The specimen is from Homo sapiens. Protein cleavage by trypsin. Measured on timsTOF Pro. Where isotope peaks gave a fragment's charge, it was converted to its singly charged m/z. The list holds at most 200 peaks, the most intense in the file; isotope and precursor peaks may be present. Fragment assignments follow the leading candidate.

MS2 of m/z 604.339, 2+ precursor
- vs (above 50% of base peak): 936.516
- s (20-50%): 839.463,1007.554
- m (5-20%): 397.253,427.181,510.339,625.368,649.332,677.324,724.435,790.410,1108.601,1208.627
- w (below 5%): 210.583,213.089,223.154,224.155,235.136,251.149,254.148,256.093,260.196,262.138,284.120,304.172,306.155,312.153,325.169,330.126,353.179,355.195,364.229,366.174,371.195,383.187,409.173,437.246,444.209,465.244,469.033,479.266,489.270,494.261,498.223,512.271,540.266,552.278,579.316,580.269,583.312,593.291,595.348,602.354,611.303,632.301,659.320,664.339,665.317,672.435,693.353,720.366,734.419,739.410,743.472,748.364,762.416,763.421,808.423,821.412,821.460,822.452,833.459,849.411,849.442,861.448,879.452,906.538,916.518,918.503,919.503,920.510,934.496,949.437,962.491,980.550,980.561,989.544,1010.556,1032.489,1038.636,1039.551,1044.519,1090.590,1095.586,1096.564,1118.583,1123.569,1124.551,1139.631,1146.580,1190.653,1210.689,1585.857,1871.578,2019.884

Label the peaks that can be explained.
936.52	y8
1007.55	y9
839.46	y7
724.44	y6
677.32	internal PDVDLH
625.37	y5
510.34	y4
397.25	y3
1108.60	y10
427.18	internal PDVD
540.27	internal PDVDL
918.50	y8-H2O
465.24	internal VDLH
251.15	internal LH
254.15	b3-H2O
260.20	y2
583.31	b6
989.54	y9-H2O
821.46	y7-H2O
919.50	y8-H2O isotope
213.09	internal PD
223.15	internal LH-CO
1090.59	y10-H2O

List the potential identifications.
* VTAPDVDLHLK | 99%